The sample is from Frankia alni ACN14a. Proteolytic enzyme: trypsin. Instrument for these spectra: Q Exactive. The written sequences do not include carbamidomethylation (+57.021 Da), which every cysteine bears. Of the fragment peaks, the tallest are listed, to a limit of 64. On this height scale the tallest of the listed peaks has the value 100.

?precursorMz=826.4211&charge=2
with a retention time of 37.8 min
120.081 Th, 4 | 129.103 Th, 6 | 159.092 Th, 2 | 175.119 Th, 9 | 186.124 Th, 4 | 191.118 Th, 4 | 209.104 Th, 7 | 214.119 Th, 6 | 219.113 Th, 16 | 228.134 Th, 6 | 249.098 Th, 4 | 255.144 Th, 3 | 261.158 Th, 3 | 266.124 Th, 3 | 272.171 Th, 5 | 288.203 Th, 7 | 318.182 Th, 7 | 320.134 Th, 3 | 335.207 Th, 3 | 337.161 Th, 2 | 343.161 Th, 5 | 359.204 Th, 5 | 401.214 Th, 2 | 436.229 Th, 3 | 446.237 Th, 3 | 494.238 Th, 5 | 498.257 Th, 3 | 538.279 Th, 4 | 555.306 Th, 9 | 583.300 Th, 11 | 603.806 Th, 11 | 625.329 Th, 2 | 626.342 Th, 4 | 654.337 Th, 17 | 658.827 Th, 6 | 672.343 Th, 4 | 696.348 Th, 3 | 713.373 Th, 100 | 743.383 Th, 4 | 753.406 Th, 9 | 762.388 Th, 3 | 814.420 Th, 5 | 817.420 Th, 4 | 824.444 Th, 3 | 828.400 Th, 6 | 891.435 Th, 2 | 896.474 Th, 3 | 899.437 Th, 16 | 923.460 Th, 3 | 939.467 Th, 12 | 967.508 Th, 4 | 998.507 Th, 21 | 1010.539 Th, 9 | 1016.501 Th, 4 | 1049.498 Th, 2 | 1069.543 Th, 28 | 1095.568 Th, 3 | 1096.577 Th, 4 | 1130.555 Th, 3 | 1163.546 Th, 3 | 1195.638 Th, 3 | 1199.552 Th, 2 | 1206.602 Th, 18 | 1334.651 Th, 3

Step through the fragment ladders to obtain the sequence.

Precursor m/z = 826.4211, charge = 2+, neutral mass = 1650.828 Da.

y series, read from the C-terminus, beginning at water plus a proton (19.018):
y1 175.119: +156.101 = R
y2 272.171: +97.052 = P
y3 359.204: +87.033 = S
y? 713.373: +354.169 = an unread stretch
y? 828.400: +115.027 = D
y? 899.437: +71.037 = A
y? 998.507: +99.070 = V
y? 1069.543: +71.036 = A
y? 1206.602: +137.059 = H
y? 1334.651: +128.049 = Q
Delta mass, final y ion to intact peptide (MH+): 317.18 = an unread stretch

Reading the b ions from the N-terminus, with a proton (1.007) as the start:
b2 219.113: +218.106 = a gap consistent with A + F
b3 318.182: +99.069 = V
b4 446.237: +128.055 = Q
b5 583.300: +137.063 = H
b6 654.337: +71.037 = A
b7 753.406: +99.069 = V
b8 824.444: +71.038 = A
b9 939.467: +115.023 = D

That gives (218.106 Da)VQHAVAD(354.169 Da)SPR; these steps do not settle the rest.

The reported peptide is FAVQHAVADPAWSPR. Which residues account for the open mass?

The gap of 218.106 is FA, calculated 218.106.
The gap of 354.169 is PAW, calculated 354.169.
The whole peptide comes to 1650.827 Da, against 1650.828 measured.

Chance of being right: 0.99
Assignments: 120.081 imm F, 159.092 imm W, 175.119 y1, 191.118 a2, 209.104 int HA, 219.113 b2, 228.134 int VQ, 255.144 y2-NH3, 266.124 int QH, 272.171 y2, 318.182 b3, 337.161 int QHA, 359.204 y3, 436.229 int AVQH, 446.237 b4, 555.306 a5, 583.300 b5, 603.806 y11^2+, 626.342 a6, 654.337 b6, 658.827 y12-H2O^2+, 696.348 y6-NH3, 713.373 y6, 753.406 b7, 817.420 parent-H2O^2+, 824.444 b8, 828.400 y7, 899.437 y8, 939.467 b9, 998.507 y9, 1069.543 y10, 1206.602 y11, 1334.651 y12